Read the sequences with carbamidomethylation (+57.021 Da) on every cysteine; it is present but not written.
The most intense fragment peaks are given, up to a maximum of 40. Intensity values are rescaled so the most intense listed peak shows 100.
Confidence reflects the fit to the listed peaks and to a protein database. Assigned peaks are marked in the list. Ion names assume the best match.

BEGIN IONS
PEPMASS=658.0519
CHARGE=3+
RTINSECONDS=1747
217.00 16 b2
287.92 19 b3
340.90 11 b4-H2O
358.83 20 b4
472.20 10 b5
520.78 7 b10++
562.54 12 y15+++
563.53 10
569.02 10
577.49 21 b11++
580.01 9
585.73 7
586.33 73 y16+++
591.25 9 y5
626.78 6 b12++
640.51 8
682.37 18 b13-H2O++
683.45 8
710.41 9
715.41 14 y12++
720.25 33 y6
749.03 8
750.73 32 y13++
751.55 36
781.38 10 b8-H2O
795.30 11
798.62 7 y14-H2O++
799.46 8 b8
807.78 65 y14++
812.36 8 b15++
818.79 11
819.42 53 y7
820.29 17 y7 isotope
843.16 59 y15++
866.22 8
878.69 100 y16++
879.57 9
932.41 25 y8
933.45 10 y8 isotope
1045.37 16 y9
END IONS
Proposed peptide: SEAAIAKKQLLVEELTTK
Reliability: confident
Formula: C87H154N22O29
Theoretical neutral mass: 1971.1252 Da
Mass error: +4.4 ppm
Matched intensity: 83%
Protein: Large ribosomal subunit protein uL10 (rplJ, A0A2T5IJD6)
Measured neutral mass: 1971.134 Da
Stretches of unproven order: S1-E2, E14-L15, T16-K18

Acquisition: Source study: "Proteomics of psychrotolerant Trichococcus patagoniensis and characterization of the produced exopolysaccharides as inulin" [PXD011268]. The sample was prepared from Trichococcus patagoniensis. Conditions of this sample: strain: DSM 18806T; material: cells; treatment: growth at 0 °C; extract: French press lysate, in-gel tryptic digest; fraction: gel slice d. Enzyme used for proteolysis: trypsin. Peptides were fragmented with CID and the spectra were recorded on LTQ Orbitrap. Fragment masses are of low resolution, good to about 0.5 m/z.